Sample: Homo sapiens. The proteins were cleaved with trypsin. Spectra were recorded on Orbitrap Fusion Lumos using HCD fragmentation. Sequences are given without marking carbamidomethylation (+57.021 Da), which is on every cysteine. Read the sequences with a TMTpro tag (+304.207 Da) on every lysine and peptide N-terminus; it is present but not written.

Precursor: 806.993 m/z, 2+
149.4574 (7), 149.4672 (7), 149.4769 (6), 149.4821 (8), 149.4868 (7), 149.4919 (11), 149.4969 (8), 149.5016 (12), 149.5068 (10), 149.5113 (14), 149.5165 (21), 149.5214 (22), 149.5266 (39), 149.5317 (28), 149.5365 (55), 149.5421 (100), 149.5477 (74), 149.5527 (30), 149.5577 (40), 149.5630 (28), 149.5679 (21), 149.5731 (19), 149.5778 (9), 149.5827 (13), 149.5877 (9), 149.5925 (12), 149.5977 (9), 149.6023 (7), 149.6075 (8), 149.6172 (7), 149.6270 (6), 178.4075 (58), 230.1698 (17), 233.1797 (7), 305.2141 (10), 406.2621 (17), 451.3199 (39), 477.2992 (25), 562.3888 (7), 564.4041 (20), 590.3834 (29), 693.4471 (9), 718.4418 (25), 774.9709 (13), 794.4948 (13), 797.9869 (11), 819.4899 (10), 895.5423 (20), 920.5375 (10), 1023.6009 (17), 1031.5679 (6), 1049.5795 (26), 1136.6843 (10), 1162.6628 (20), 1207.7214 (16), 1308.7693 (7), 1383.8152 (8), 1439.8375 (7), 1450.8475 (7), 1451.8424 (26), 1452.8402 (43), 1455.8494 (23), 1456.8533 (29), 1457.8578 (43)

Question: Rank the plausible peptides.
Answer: TAIQTTEIK
Conf.: secure, 99%
Alternatives: nothing close

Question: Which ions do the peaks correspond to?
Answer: y1 (451.3199); y2 (564.4041); y3 (693.4471); y4 (794.4948); y5 (895.5423); y6 (1023.6009); y7 (1136.6843); y8 (1207.7214); b1 (406.2621); b2 (477.2992); b3 (590.3834); b4 (718.4418); b5 (819.4899); b6 (920.5375); b7 (1049.5795); b8 (1162.6628); b7-H2O (1031.5679); a3 (562.3888); precursor-H2O++ (797.9869); tag ion (305.2141)

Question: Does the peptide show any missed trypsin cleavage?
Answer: No, none.